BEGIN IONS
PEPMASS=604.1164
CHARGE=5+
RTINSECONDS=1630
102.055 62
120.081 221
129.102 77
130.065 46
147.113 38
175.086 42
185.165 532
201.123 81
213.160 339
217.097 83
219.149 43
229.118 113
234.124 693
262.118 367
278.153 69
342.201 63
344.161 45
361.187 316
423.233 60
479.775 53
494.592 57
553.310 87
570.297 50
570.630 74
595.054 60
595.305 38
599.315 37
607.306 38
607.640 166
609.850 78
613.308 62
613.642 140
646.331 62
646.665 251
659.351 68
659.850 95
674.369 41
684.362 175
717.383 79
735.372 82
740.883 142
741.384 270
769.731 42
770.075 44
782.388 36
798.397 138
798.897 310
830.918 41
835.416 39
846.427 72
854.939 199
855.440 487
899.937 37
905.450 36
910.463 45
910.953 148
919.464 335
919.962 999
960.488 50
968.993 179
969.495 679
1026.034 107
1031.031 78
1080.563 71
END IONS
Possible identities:
1) KGQVTPVHVYTSGDEAELFLNGKSQGVR	good
PTMs: none
Share of listed intensity explained: 8%
Backbone bonds with an ion: 7 of 27
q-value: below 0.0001
Precursor neutral mass: 3015.546 Da
Order taken from the database: K1-V7, H8-D14, E15-A16, N21-R28
Annotated peaks:
y8++ 423.233
y9++ 479.775
y10++ 553.310
y11++ 609.850
y12++ 674.369
y21+++ 769.731
b14++ 735.372
b16++ 835.416
b17++ 899.937
E immonium 102.055
F immonium 120.081

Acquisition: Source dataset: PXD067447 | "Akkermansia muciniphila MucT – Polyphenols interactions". The sample originates from Akkermansia muciniphila ATCC BAA-835. Sample details: strain: MucT (ATCC BAA-835); material: cells; medium: basal medium; treatment: vehicle control; time: 12 h. The digest was prepared with trypsin. Setup: Orbitrap Exploris 480, HCD.